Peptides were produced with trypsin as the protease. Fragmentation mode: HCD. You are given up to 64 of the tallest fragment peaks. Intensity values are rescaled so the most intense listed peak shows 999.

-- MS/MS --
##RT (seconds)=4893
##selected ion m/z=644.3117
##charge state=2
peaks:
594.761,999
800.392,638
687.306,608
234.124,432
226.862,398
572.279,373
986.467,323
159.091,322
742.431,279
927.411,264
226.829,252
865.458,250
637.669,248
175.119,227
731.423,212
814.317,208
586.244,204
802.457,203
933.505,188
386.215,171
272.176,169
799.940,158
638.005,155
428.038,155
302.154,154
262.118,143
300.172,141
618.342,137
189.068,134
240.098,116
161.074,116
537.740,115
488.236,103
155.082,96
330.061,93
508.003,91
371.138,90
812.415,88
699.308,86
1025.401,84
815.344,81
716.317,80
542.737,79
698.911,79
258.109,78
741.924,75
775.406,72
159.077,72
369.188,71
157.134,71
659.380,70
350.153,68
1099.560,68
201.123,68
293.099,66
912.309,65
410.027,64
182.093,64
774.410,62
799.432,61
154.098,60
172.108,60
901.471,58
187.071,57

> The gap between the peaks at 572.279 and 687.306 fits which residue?
The step is 115.027; aspartate (D) has residue mass 115.027 and matches it.

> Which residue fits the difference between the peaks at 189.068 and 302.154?
Between the peaks lies a gap of 113.086, matching leucine or isoleucine (L/I), for which the residue mass is 113.084.

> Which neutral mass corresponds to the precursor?
1286.609 Da = 2 × (m/z − 1.00728).

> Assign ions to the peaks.
159.091  immonium W
161.074  a2
175.119  y1
189.068  b2
302.154  b3
369.188  y3-NH3
386.215  y3
488.236  b4
572.279  y5
687.306  y6
800.392  y7
986.467  y8
1099.560  y9

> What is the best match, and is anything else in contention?
GMLWIDGEPNR
Assignment confidence: 99%

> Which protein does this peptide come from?
Zinc chaperone YjiA (yjiA, P24203), residues 260 to 270.

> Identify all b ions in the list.
b2, b3 and b4.

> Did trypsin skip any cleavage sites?
No site was missed.